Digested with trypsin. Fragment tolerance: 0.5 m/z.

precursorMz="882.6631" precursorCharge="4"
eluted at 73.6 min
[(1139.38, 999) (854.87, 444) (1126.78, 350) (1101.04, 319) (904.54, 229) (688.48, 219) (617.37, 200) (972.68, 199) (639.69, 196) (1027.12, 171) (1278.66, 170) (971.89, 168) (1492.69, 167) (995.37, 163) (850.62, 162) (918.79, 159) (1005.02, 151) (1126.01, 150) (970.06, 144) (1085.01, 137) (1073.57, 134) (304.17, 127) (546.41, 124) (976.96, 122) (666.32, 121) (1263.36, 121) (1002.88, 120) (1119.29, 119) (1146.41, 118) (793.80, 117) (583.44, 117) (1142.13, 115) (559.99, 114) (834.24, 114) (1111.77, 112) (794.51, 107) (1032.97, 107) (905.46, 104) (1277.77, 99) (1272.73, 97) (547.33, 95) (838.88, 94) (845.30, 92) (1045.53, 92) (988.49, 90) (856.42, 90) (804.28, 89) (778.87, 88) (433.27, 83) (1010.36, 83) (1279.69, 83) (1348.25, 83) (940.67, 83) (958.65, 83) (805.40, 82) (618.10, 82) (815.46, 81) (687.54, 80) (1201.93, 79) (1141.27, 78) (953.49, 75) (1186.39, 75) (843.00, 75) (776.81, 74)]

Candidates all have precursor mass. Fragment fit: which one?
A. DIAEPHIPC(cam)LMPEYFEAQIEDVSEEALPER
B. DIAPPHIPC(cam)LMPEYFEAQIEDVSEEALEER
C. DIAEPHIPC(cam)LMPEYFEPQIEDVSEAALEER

Answer: C
Matched fragment ions of the b and y series: 11 for A, 6 for B and 18 for C.

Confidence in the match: 0.99
Interpreted peaks:
  304.17 y2 +ER
  433.27 y3 +E
  546.41 y4 +L
  617.37 y5 +A
  688.48 y6 +A
  904.54 y8 +SE
  559.99 y10++ +DV
  1126.01 y19++
  1277.77 b11
  834.24 b14++ +PEY
  971.89 b16++ +FE
  1141.27 b19++ +PQI
  1263.36 b21++ +ED
  905.46 y8 isotope